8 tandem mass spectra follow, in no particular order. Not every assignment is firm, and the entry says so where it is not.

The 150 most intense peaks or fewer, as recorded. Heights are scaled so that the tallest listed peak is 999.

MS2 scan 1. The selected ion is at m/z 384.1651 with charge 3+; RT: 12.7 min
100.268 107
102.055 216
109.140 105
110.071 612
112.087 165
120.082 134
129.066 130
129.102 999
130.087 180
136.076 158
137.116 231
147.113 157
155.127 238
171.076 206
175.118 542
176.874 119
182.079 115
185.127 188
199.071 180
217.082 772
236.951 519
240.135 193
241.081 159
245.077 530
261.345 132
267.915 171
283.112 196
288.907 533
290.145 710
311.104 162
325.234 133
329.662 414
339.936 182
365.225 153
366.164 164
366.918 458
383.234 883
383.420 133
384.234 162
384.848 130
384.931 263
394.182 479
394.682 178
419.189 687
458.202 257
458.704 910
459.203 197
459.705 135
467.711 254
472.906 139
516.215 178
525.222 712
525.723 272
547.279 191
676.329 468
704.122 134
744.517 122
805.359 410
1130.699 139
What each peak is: y1 = 175.118, y2 = 290.145, y3 = 419.189, y4 = 547.279, y5 = 676.329, y6 = 805.359, y7++ = 467.711, y8++ = 525.222, b2 = 217.082, y5-H2O++ = 329.662, y6-H2O++ = 394.182, y7-H2O++ = 458.704, y8-H2O++ = 516.215, b2-H2O = 199.071, internal-DE = 245.077, imm. E = 102.055, imm. R-NH3 = 112.087, y6-H2O++ iso1 = 394.682, y7-H2O++ iso1 = 459.203, y7-H2O++ iso2 = 459.705, y8++ iso1 = 525.723
Top candidate: TDEEEKEDR
Chance of being right: 99%
Close rivals: none close
Modified residues: none | Elemental formula: C44H71N13O23 | Calculated mass: 1149.4786 Da | Backbone bonds with an ion: 8 of 8 | Measured neutral mass: 1149.473 Da | Residues whose order the peaks leave open: none

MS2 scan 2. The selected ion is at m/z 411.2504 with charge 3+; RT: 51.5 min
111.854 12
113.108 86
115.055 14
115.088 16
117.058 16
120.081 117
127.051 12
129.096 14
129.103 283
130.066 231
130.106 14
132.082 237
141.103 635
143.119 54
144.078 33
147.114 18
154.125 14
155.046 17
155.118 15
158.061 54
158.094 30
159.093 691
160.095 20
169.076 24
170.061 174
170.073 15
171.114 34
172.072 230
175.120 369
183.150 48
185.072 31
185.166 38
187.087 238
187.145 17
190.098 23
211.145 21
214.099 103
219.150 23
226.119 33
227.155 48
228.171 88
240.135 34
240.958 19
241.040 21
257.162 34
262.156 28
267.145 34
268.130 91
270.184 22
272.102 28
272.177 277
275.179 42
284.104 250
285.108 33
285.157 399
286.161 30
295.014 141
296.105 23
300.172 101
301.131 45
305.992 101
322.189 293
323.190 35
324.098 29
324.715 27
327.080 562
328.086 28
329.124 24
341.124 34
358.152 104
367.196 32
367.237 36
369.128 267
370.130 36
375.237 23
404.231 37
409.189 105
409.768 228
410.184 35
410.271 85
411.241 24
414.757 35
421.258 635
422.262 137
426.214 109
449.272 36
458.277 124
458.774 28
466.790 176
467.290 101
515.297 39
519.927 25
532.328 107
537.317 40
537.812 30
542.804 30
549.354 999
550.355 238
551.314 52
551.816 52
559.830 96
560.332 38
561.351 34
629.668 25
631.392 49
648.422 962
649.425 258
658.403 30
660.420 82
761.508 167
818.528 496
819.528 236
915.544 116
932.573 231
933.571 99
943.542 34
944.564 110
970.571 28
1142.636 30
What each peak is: y1 = 175.120, y2 = 322.189, y3 = 421.258, y4 = 549.354, y4++ = 275.179, y5 = 648.422, y5++ = 324.715, y6 = 761.508, y7 = 818.528, y8 = 932.573, y8++ = 466.790, y9++ = 559.830, b2 = 300.172, y1-NH3 = 158.094, y3-NH3 = 404.231, y4-NH3 = 532.328, y5-NH3 = 631.392, y8-NH3 = 915.544, y8-NH3++ = 458.277, y9-NH3++ = 551.314, a2 = 272.177, internal-GL-CO = 143.119, internal-NG-CO = 144.078, internal-GL = 171.114, internal-NG = 172.072, internal-VK = 228.171, internal-GLV = 270.184, internal-NGL = 285.157, internal-WN = 301.131, internal-WNG = 358.152, imm. F = 120.081, imm. W = 159.093, imm. W iso1 = 160.095, internal-NGL iso1 = 286.161, y2 iso1 = 323.190, y3 iso1 = 422.262, y8-NH3++ iso1 = 458.774, y8++ iso1 = 467.290, y4 iso1 = 550.355, y9-NH3++ iso1 = 551.816, y9++ iso1 = 560.332, y5 iso1 = 649.425, y7 iso1 = 819.528, y8 iso1 = 933.571
Top candidate: LWNGLVKVFR
Chance of being right: 99%
Close rivals: none close
Modified residues: none | Elemental formula: C60H94N16O12 | Calculated mass: 1230.7237 Da | Backbone bonds with an ion: 9 of 9 | Measured neutral mass: 1230.729 Da | Residues whose order the peaks leave open: none

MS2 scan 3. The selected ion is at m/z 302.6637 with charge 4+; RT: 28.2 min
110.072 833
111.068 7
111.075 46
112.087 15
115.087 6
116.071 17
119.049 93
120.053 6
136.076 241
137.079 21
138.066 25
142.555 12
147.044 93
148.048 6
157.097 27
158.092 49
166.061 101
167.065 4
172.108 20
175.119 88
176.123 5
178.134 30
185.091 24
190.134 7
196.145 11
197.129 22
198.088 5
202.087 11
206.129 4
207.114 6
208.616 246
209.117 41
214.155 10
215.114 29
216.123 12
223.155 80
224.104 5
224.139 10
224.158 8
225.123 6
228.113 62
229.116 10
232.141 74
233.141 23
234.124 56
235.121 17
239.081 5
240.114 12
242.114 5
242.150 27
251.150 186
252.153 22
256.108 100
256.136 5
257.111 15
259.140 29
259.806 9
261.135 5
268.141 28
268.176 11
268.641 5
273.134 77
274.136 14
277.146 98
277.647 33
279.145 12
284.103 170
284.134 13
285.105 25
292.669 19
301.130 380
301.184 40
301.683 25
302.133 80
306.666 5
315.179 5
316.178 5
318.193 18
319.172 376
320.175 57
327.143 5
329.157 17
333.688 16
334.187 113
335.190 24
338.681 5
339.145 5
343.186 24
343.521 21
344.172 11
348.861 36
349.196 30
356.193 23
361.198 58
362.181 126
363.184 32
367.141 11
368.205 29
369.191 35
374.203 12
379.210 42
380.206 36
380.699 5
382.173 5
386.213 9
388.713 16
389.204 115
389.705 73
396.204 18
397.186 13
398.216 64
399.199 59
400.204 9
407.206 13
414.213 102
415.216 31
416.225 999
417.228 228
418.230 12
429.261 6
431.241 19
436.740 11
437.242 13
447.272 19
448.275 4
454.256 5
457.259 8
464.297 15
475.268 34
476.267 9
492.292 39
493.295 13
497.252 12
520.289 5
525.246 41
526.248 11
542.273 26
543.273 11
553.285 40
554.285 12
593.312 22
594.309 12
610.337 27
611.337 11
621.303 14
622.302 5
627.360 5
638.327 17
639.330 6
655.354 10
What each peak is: y1 = 175.119, y2 = 232.141, y3 = 319.172, y4 = 416.225, y4++ = 208.616, y5 = 553.285, y5++ = 277.146, y6++ = 333.688, y8++ = 454.256, y9+++ = 348.861, b3 = 414.213, b4 = 542.273, b5 = 655.354, y1-NH3 = 158.092, y2-NH3 = 215.114, y4-H2O = 398.216, y4-NH3 = 399.199, y5-H2O++ = 268.141, y7-H2O++ = 388.713, y7-NH3++ = 389.204, b3-H2O = 396.204, b4-NH3 = 525.246, b5-NH3 = 638.327, a2 = 273.134, a5 = 627.360, internal-PS-CO = 157.097, internal-PS = 185.091, internal-LQ-CO = 214.155, internal-HL-CO = 223.155, internal-PSG-H2O = 224.104, internal-HP = 235.121, internal-PSG = 242.114, internal-LQ = 242.150, internal-HL = 251.150, internal-HLQ = 379.210, internal-HLQL = 492.292, imm. H = 110.072, imm. R-NH3 = 112.087, imm. Y = 136.076, imm. H iso1 = 111.075, imm. Y iso1 = 137.079, y1 iso1 = 176.123, y4++ iso1 = 209.117, internal-HL-CO iso1 = 224.158, y2 iso1 = 233.141, internal-HL iso1 = 252.153, y5-H2O++ iso1 = 268.641, a2 iso1 = 274.136, y5++ iso1 = 277.647, y3 iso1 = 320.175, y9+++ iso1 = 349.196, y7-NH3++ iso1 = 389.705, y4-NH3 iso1 = 400.204, b3 iso1 = 415.216, y4 iso1 = 417.228, y4 iso2 = 418.230, internal-HLQL iso1 = 493.295, b4-NH3 iso1 = 526.248, b4 iso1 = 543.273, y5 iso1 = 554.285, b5-NH3 iso1 = 639.330
Top candidate: YHLQLHPSGR
Chance of being right: 99%
Close rivals: none close
Modified residues: none | Elemental formula: C54H82N18O14 | Calculated mass: 1206.6258 Da | Backbone bonds with an ion: 9 of 9 | Measured neutral mass: 1206.626 Da | Residues whose order the peaks leave open: none

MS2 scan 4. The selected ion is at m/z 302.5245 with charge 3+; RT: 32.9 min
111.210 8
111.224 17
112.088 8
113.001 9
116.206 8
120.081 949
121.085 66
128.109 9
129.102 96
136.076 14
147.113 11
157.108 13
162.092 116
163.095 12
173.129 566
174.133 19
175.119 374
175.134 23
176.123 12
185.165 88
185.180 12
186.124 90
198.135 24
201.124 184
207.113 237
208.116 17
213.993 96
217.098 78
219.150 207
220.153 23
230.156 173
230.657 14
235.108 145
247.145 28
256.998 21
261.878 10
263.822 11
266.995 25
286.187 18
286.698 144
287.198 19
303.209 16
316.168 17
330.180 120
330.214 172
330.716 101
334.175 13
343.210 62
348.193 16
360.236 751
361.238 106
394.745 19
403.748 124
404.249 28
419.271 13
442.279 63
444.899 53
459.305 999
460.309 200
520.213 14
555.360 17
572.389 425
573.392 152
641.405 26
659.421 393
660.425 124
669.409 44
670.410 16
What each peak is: y1 = 175.119, y3 = 360.236, y4 = 459.305, y4++ = 230.156, y5 = 572.389, y5++ = 286.698, y6 = 659.421, y6++ = 330.214, y7++ = 403.748, b2 = 247.145, b3 = 334.175, y1-H2O = 157.108, y2-NH3 = 286.187, y3-NH3 = 343.210, y4-NH3 = 442.279, y5-NH3 = 555.360, y6-H2O = 641.405, y7-H2O++ = 394.745, b3-H2O = 316.168, a2 = 219.150, internal-SL-CO = 173.129, internal-GK = 186.124, internal-SL = 201.124, internal-FS-CO = 207.113, internal-FS-H2O = 217.098, internal-FS = 235.108, internal-FSL-H2O = 330.180, internal-FSL = 348.193, imm. R-NH3 = 112.088, imm. F = 120.081, imm. F iso1 = 121.085, internal-SL-CO iso1 = 174.133, y1 iso1 = 176.123, internal-FS-CO iso1 = 208.116, a2 iso1 = 220.153, y4++ iso1 = 230.657, y5++ iso1 = 287.198, y6++ iso1 = 330.716, y3 iso1 = 361.238, y7++ iso1 = 404.249, y4 iso1 = 460.309, y5 iso1 = 573.392, y6 iso1 = 660.425
Top candidate: VFSLVGKR
Chance of being right: 99%
Close rivals: none close
Modified residues: none | Elemental formula: C42H72N12O10 | Calculated mass: 904.5494 Da | Backbone bonds with an ion: 6 of 7 | Measured neutral mass: 904.552 Da | Residues whose order the peaks leave open: G6-K7

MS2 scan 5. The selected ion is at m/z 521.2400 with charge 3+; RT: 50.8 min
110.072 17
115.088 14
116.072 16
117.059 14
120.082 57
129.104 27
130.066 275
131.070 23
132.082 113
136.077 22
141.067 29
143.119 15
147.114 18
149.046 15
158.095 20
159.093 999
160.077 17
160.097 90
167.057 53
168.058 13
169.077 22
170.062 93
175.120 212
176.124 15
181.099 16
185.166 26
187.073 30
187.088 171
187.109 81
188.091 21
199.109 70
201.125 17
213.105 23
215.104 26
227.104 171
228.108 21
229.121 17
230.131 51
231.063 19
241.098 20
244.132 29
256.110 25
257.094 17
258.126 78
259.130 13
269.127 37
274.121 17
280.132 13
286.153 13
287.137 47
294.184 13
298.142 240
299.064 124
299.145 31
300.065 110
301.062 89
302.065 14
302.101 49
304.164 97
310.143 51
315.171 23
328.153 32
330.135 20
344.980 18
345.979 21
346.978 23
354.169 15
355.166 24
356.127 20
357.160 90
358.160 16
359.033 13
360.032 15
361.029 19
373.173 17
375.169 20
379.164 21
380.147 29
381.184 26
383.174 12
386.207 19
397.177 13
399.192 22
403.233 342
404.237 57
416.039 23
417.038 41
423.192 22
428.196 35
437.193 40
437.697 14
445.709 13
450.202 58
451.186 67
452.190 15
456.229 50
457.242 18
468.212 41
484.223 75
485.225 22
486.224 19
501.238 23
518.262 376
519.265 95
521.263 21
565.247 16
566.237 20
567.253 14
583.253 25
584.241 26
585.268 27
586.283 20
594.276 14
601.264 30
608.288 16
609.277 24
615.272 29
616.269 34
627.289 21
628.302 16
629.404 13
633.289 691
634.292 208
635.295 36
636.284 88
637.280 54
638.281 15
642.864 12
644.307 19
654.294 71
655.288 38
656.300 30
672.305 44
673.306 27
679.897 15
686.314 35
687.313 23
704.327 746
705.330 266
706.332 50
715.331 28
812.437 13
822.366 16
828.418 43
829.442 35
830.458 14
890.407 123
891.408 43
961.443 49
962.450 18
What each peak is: y1 = 175.120, y2 = 304.164, y3 = 403.233, y4 = 518.262, y5 = 633.289, y6 = 704.327, y7 = 890.407, y7++ = 445.709, y8 = 961.443, y10++ = 594.276, b2 = 274.121, b3 = 375.169, b5 = 601.264, b6 = 672.305, y1-NH3 = 158.095, y2-H2O = 286.153, y2-NH3 = 287.137, y3-NH3 = 386.207, y4-NH3 = 501.238, y5-NH3 = 616.269, y6-H2O = 686.314, y7-NH3++ = 437.193, y10-H2O++ = 585.268, y11-NH3++ = 636.284, b2-H2O = 256.110, b3-H2O = 357.160, b5-H2O = 583.253, b6-H2O = 654.294, a6 = 644.307, internal-TP-H2O = 181.099, internal-AD = 187.073, internal-DV-CO = 187.109, internal-TP = 199.109, internal-VE-CO = 201.125, internal-DV = 215.104, internal-PE = 227.104, internal-VE = 229.121, internal-AW-CO = 230.131, internal-DD = 231.063, internal-AW = 258.126, internal-PEA-H2O = 280.132, internal-PEA = 298.142, internal-ADD = 302.101, internal-TPE-H2O = 310.143, internal-TPE = 328.153, internal-DDV = 330.135, internal-TPEA = 399.192, internal-PEAW = 484.223, imm. W = 159.093, imm. W iso1 = 160.097, y1 iso1 = 176.124, internal-PE iso1 = 228.108, internal-AW iso1 = 259.130, internal-PEA iso1 = 299.145, b3-H2O iso1 = 358.160, y3 iso1 = 404.237, y7-NH3++ iso1 = 437.697, internal-PEAW iso1 = 485.225, y4 iso1 = 519.265, y5 iso1 = 634.292, y5 iso2 = 635.295, b6 iso1 = 673.306, y6-H2O iso1 = 687.313, y6 iso1 = 705.330, y6 iso2 = 706.332, y7 iso1 = 891.408, y8 iso1 = 962.450
Top candidate: WSTPEAWADDVER
Chance of being right: 99%
Close rivals: none close
Modified residues: none | Elemental formula: C69H96N18O24 | Calculated mass: 1560.6845 Da | Backbone bonds with an ion: 10 of 12 | Measured neutral mass: 1560.698 Da | Residues whose order the peaks leave open: W1-S2, P4-E5

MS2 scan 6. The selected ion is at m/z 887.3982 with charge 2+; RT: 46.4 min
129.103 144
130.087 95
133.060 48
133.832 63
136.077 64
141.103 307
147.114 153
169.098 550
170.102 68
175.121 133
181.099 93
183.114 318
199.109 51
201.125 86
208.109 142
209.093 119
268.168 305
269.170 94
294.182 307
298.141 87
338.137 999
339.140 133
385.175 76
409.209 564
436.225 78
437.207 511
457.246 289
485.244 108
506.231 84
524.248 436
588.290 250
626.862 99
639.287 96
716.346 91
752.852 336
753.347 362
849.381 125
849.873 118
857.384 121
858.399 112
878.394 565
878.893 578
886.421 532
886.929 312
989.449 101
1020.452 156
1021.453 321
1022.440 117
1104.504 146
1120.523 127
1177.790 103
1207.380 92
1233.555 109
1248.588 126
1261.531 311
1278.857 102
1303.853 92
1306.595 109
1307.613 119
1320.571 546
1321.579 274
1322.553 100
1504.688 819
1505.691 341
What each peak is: y1 = 147.114, y2 = 294.182, y3 = 457.246, y4 = 588.290, y5 = 716.346, y7 = 989.449, y8 = 1104.504, y9 = 1233.555, y10 = 1320.571, y1-H2O = 129.103, y1-NH3 = 130.087, b2-H2O = 208.109, b2-NH3 = 209.093, b3-NH3 = 338.137, b4-H2O = 436.225, b4-NH3 = 437.207, b5-NH3 = 524.248, precursor-H2O++ = 878.394, imm. Y = 136.077, b3-NH3 iso1 = 339.140, precursor-H2O++ iso1 = 878.893, y10 iso1 = 1321.579
Top candidate: QPEVSEDC[Carbamidomethyl]IQMYFK
Chance of being right: 99%
Close rivals: none close
Modified residues: carbamidomethylation on C8 | Elemental formula: C77H116N18O26S2 | Calculated mass: 1772.7750 Da | Backbone bonds with an ion: 9 of 13 | Measured neutral mass: 1772.782 Da | Residues whose order the peaks leave open: Q1-V4, C8-I9

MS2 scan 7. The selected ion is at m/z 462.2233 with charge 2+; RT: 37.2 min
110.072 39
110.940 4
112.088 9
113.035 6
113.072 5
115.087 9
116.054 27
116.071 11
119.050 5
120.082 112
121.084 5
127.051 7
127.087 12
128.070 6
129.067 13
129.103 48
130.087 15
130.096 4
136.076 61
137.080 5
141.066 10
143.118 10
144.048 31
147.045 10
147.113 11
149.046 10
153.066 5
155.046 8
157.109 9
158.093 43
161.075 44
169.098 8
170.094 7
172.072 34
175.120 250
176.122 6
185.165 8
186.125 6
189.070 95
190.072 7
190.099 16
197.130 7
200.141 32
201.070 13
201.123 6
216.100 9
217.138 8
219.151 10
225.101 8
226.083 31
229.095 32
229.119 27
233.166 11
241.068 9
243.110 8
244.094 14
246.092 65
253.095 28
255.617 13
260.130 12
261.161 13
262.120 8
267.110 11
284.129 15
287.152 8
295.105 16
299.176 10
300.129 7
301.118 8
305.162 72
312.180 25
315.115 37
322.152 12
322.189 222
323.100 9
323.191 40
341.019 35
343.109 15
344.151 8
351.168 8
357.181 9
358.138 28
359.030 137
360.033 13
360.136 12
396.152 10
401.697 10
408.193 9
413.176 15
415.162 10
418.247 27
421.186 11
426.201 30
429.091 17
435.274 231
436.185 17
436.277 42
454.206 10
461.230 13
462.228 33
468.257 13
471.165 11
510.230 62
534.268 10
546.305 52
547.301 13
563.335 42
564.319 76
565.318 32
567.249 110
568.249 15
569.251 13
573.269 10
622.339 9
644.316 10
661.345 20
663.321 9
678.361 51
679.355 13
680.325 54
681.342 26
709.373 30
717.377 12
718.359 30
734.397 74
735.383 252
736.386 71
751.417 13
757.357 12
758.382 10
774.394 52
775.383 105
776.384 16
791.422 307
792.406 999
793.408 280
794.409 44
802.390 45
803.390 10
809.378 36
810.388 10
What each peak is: y1 = 175.120, y2 = 322.189, y3 = 435.274, y4 = 564.319, y5 = 678.361, y6 = 735.383, y7 = 792.406, b2 = 189.070, b3 = 246.092, b4 = 360.136, y1-H2O = 157.109, y1-NH3 = 158.093, y2-NH3 = 305.162, y3-NH3 = 418.247, y4-H2O = 546.305, y6-NH3 = 718.359, y7-NH3 = 775.383, b4-NH3 = 343.109, b5-H2O = 471.165, a2 = 161.075, precursor++ = 462.228, internal-GN = 172.072, internal-NQ[Deamidated]-CO = 216.100, internal-GGN = 229.095, internal-LF-CO = 233.166, internal-NQ[Deamidated] = 244.094, internal-LF = 261.161, internal-GNQ[Deamidated] = 301.118, internal-NQ[Deamidated]L = 357.181, internal-GGNQ[Deamidated] = 358.138, imm. R-NH3 = 112.088, imm. F = 120.082, imm. F iso1 = 121.084, y1 iso1 = 176.122, b2 iso1 = 190.072, y2 iso1 = 323.191, y3 iso1 = 436.277, y4 iso1 = 565.318, y6 iso1 = 736.386, y7-NH3 iso1 = 776.384, y7 iso1 = 793.408, y7 iso2 = 794.409
Top candidate: MGGNQ[Deamidated]LFR
Chance of being right: 75%
Close rivals: MGGN[Deamidated]QLFR (15%)
The site of the modification is ambiguous.
Measured neutral mass: 922.432 Da

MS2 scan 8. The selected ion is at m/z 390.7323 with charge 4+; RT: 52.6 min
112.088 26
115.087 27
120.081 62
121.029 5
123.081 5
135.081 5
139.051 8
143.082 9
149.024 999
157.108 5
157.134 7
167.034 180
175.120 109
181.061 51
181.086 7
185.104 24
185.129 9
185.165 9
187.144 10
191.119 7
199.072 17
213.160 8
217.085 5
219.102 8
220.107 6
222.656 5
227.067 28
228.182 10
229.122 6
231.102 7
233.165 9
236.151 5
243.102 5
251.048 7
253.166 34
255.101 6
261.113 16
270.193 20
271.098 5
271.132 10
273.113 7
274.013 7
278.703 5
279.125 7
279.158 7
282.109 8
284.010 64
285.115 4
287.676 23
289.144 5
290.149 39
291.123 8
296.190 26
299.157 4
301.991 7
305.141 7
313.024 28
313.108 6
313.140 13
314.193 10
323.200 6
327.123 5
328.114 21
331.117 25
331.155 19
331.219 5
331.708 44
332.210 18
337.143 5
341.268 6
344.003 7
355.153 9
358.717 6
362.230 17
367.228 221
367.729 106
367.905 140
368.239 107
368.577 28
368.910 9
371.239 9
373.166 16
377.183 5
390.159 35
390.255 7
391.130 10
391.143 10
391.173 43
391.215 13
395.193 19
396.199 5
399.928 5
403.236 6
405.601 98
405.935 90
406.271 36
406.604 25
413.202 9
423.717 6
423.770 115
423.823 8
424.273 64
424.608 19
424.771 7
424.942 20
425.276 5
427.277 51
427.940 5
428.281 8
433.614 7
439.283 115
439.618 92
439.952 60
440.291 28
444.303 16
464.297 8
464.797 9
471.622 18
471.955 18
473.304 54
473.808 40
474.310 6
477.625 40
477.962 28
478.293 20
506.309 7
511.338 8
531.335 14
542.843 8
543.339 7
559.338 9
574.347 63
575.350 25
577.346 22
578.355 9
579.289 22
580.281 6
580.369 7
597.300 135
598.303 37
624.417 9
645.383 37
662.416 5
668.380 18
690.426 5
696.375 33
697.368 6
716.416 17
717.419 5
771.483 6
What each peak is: y1 = 175.120, y2 = 331.219, y3 = 444.303, y3++ = 222.656, y4++ = 296.190, y5 = 662.416, y5++ = 331.708, y6++ = 367.228, y7++ = 423.770, y8++ = 473.304, y9+++ = 367.905, y10+++ = 405.601, y11+++ = 439.283, y12+++ = 477.625, y1-H2O = 157.108, y2-NH3 = 314.193, y3-NH3 = 427.277, y4-NH3 = 574.347, y4-NH3++ = 287.676, y5-NH3 = 645.383, y6-NH3 = 716.416, y6-NH3++ = 358.717, y9-NH3++ = 542.843, b2-H2O = 227.067, b3-H2O = 328.114, b5-H2O = 597.300, b5-H2O++ = 299.157, b6-H2O = 696.375, a2 = 217.085, internal-AA-CO = 115.087, internal-AA = 143.082, internal-LA-CO = 157.134, internal-LA = 185.129, internal-VL-CO = 185.165, internal-VL = 213.160, internal-LR = 270.193, internal-AAF = 290.149, internal-TLR = 371.239, internal-LAAF = 403.236, imm. R-NH3 = 112.088, imm. F = 120.081, y5++ iso1 = 332.210, y6++ iso1 = 367.729, y9+++ iso1 = 368.239, y10+++ iso1 = 405.935, y10+++ iso2 = 406.271, y10+++ iso3 = 406.604, y7++ iso1 = 424.273, y7++ iso2 = 424.771, y7++ iso3 = 425.276, y3-NH3 iso1 = 428.281, y11+++ iso1 = 439.618, y11+++ iso2 = 439.952, y8++ iso1 = 473.808, y8++ iso2 = 474.310, y12+++ iso1 = 477.962, y12+++ iso2 = 478.293, y9-NH3++ iso1 = 543.339, y4-NH3 iso1 = 575.350, b5-H2O iso1 = 598.303, y6-NH3 iso1 = 717.419
Top candidate: EDTLRVLAAFLRR
Chance of being right: 99%
Close rivals: none close
Modified residues: none | Elemental formula: C69H118N22O19 | Calculated mass: 1558.8944 Da | Backbone bonds with an ion: 12 of 12 | Measured neutral mass: 1558.900 Da | Residues whose order the peaks leave open: none

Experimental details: Sample origin: Homo sapiens. Proteolytic enzyme: trypsin. For these spectra the fragmentation method was HCD.